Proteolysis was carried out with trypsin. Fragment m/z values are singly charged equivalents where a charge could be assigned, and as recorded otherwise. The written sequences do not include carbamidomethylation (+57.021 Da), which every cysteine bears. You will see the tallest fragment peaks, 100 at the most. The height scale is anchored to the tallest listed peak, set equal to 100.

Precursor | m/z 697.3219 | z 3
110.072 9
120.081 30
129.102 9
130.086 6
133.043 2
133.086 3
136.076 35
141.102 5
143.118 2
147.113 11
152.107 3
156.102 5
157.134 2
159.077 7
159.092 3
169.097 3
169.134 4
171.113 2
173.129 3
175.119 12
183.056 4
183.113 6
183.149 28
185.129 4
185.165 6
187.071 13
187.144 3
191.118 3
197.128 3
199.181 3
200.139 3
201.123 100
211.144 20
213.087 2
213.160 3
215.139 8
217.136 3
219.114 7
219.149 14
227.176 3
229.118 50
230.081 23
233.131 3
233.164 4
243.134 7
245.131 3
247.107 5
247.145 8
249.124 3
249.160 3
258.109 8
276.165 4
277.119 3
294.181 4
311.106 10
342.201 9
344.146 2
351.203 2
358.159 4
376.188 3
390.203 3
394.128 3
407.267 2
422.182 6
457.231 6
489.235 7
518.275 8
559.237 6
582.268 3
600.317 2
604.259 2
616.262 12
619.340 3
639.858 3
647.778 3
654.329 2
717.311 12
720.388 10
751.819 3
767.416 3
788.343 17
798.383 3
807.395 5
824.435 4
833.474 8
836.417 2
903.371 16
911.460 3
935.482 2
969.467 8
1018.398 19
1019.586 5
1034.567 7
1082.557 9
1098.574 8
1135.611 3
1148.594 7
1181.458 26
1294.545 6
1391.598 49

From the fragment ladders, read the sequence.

The precursor has m/z 697.3219 and charge 3+, which gives a neutral mass of 2088.944 Da.

Series: y; read from: C-terminus; start: water plus a proton (19.018):
y1 175.119: +156.101 = R
y3 422.182: +247.063 = possibly C(+57.02) + S
y4 559.237: +137.055 = H
y5 616.262: +57.025 = G
y6 717.311: +101.049 = T
y7 788.343: +71.032 = A
y8 903.371: +115.028 = D
y9 1018.398: +115.027 = D
y10 1181.458: +163.060 = Y
y11 1294.545: +113.087 = L/I
y12 1391.598: +97.053 = P
From the last y ion up to MH+: 698.35 = a stretch that the mass alone does not identify

Starting from a proton (1.007), the b series reads from the N-terminus:
b2 229.118: +228.111 = possibly D + L/I, or E + V, or M + P
b3 342.201: +113.083 = L/I
b4 457.231: +115.030 = D

Given the precursor mass, the b ion at 457.231 and the y ion at 1391.598 break bonds that are 242.13 apart: possibly E + L/I, or K + N

Putting the steps together: (228.111 Da)LD(242.13 Da)PLYDDATGH(247.063 Da)R. This is not a full sequence. L = Leu or Ile.

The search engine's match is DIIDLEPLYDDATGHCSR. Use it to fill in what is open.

228.111 Da is DI, whose residues add up to 228.111.
242.13 Da is LE, whose residues add up to 242.127.
247.063 Da is C[Carbamidomethyl]S, whose residues add up to 247.063.
Peptide mass: 2088.942 Da (calculated).

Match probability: 0.99
Ion assignments:
201.123  a2
229.118  b2
1391.598  y12
136.076  imm Y
183.149  int(PL-CO)
1181.458  y10
211.144  int(PL)
1018.398  y9
788.343  y7
903.371  y8
187.071  int(DA)
616.262  y5
717.311  y6
175.119  y1
110.072  imm H
342.201  b3
215.139  int(LE-CO)
159.077  int(TG)
243.134  int(LE)
489.235  int(PLYD)
1294.545  y11
422.182  y3
457.231  b4
559.237  y4
358.159  int(DLE)
199.181  int(II-CO)
647.778  y11(2+)
227.176  int(II)
751.819  y13-H2O(2+)
604.259  int(PLYDD)
133.043  imm C(cam)